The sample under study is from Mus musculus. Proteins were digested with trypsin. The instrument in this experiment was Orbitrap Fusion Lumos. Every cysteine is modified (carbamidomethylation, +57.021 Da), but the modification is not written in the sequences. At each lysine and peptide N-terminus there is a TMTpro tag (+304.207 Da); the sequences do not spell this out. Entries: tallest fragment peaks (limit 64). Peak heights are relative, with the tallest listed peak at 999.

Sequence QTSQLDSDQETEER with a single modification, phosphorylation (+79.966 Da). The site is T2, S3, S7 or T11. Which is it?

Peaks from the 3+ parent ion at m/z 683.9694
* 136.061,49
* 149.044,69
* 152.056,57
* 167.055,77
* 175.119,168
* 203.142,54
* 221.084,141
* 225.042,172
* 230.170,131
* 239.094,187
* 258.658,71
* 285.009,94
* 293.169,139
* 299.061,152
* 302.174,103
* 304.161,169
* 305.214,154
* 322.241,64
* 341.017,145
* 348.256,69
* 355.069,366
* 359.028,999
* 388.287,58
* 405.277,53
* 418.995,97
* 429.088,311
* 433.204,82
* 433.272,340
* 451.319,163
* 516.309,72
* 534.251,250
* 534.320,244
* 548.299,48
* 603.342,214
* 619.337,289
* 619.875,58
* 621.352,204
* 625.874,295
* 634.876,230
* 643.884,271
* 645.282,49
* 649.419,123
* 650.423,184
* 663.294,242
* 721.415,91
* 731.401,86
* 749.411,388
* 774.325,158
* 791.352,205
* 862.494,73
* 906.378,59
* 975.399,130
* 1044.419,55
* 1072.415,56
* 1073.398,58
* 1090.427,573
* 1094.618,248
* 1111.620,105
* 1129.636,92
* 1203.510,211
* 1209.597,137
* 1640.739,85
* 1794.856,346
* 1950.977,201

Agreement with b3 at 621.352, b4 at 749.411 and b5 at 862.494 is found for S7 but not for S3. Localization to S7 is in line with y4 at 534.251, y5 at 663.294 and y6 at 791.352; localization to T11 is not. b2 at 534.320, b3 at 621.352 and b4 at 749.411 can be matched with the modification on S7, but not with it on T2. The modified residue is S7: QTSQLDS(ph)DQETEER.

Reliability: 99%
Ions assigned: 175.119 is y1, 304.161 is y2, 305.214 is tag ion, 405.277 is a1, 433.204 is y3, 433.272 is b1, 516.309 is b2-H2O, 534.251 is y4, 534.320 is b2, 603.342 is b3-H2O, 621.352 is b3, 645.282 is y5-H2O, 663.294 is y5, 721.415 is a4, 731.401 is b4-H2O, 749.411 is b4, 774.325 is y6-NH3, 791.352 is y6, 862.494 is b5, 906.378 is y7, 975.399 is y8-H3PO4, 1090.427 is y9-H3PO4, 1203.510 is y10-H3PO4